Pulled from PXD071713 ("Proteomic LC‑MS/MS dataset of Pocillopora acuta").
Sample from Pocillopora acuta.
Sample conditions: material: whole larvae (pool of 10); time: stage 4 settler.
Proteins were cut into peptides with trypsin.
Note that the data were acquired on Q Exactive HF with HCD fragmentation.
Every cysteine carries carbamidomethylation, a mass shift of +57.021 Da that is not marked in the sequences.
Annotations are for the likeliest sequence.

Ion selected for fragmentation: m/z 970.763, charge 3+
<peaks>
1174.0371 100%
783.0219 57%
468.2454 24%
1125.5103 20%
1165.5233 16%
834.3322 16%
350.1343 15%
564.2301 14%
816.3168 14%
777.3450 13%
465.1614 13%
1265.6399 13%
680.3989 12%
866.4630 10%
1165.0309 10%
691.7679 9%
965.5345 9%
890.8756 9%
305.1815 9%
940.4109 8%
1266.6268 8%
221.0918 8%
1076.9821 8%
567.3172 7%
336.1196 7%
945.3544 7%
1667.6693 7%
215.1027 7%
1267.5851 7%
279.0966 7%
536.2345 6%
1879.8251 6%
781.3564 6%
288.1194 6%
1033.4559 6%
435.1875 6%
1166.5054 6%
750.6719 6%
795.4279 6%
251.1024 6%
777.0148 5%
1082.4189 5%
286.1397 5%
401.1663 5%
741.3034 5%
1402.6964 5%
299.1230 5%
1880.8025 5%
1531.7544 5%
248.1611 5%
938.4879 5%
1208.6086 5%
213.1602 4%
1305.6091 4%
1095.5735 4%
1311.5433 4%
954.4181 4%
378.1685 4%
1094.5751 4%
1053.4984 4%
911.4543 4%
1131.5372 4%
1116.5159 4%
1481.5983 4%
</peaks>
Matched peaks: 248.16 is y2 | 305.18 is y3 | 468.25 is y4 | 567.32 is y5 | 680.40 is y6 | 795.43 is y7 | 866.46 is y8 | 965.53 is y9 | 1094.58 is y10 | 1208.61 is y11 | 1265.64 is y12 | 1402.70 is y13 | 1531.75 is y14 | 954.42 is y17^2 | 1033.46 is y19^2 | 1076.98 is y20^2 | 1125.51 is y21^2 | 1174.04 is y22^2 | 215.10 is b2 | 378.17 is b3 | 435.19 is b4 | 564.23 is b5 | 1116.52 is y21-H2O^2 | 1165.03 is y22-H2O^2 | 1165.52 is y22-NH3^2 | 536.23 is a5 | 213.16 is int(LV) | 221.09 is int(YG) | 251.10 is int(DY-CO) | 279.10 is int(DY) | 286.14 is int(VAD) | 336.12 is int(DYG) | 350.13 is int(YGE) | 465.16 is int(DYGE) | 1095.57 is y10 iso1
Candidates:
  VDYGEPPSGTCTDEHGNEVADLVYGTK	99%
Mods: only the fixed ones
Calculated mass: 2909.2661 Da
Share of listed intensity explained: 61%
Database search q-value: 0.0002
Measured neutral mass: 2909.267 Da
Residues whose order the peaks leave open: V1-D2, G9-T10, C11-D13, T26-K27